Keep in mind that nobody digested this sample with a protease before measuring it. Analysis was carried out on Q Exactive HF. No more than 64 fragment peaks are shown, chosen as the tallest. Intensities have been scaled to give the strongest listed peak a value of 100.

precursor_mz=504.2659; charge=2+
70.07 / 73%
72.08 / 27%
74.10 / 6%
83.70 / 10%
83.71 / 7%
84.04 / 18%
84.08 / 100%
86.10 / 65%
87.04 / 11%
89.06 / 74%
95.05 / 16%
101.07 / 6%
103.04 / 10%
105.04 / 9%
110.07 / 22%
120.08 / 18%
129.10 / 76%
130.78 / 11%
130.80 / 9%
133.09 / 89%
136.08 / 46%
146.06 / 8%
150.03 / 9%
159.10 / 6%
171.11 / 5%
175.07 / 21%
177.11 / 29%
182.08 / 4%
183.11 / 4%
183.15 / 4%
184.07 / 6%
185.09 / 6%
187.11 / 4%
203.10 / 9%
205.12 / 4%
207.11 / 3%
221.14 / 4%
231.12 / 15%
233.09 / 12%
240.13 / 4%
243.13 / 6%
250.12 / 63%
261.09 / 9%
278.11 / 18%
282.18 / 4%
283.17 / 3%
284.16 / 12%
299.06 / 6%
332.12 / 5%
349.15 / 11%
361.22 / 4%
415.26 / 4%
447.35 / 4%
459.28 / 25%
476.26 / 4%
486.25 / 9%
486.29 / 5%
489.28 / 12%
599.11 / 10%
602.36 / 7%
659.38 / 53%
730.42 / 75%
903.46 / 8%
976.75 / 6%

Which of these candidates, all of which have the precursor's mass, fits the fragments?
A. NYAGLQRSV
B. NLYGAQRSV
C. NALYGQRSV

A
Series b and y, matched ions: 8 for A, 3 for B and 3 for C.

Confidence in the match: 99%
Matched peaks:
immonium V	72.08
immonium Q-NH3	84.04
immonium L/I	86.10
immonium Q	101.07
immonium Y	136.08
y_2-H2O	187.11
y_2	205.12
a_2	250.12
b_2-NH3	261.09
b_2	278.11
b_3-NH3	332.12
b_3	349.15
y_3	361.22
y_4	489.28
y_5	602.36
y_6	659.38
y_7	730.42